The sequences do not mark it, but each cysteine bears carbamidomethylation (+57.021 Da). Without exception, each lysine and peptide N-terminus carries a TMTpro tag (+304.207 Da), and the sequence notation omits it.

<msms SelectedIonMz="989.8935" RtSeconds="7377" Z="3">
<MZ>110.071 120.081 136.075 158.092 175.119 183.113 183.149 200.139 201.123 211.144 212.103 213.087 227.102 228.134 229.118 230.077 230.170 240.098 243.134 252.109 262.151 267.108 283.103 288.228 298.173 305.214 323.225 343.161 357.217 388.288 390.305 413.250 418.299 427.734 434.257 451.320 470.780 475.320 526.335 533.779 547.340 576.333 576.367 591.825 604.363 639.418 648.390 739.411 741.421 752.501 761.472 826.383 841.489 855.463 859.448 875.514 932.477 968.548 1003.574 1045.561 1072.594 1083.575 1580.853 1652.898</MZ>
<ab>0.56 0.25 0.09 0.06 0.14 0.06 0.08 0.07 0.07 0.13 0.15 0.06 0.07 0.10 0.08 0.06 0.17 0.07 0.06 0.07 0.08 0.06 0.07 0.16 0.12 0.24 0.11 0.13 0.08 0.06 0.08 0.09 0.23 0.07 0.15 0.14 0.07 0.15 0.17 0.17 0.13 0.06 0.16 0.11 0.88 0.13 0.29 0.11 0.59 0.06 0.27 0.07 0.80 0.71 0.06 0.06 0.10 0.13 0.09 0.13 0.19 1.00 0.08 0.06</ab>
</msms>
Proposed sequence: EITINQSLLAPLSVDIDPTIQQVR - 90%
Mods: only the fixed ones; Chemical formula: C125[13C]7H224N32[15N]2O42; Calculated monoisotopic mass: 2966.6613 Da; Precursor mass error: -0.9 ppm; Explained intensity: 24%; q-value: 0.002; From protein: Keratin, type II cytoskeletal 7 (Krt7, Q9DCV7); Residues: 59-82
Peaks accounted for: y7 841.489; b3 648.390; b4 761.472; cleaved tag 305.214; b7-H2O 1072.594; b1 434.257; y1 175.119; b2 547.340; internal PLS 298.173; b6 1003.574; y14 1580.853; b5 875.514; y1-NH3 158.092

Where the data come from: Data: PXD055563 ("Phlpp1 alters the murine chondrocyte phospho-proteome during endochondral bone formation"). Derived from Mus musculus. Sample details: material: chondrocytes; extract: total protein (unenriched); fraction: 07. Peptides were generated by digestion with trypsin. For these measurements the instrument was Orbitrap Fusion Lumos.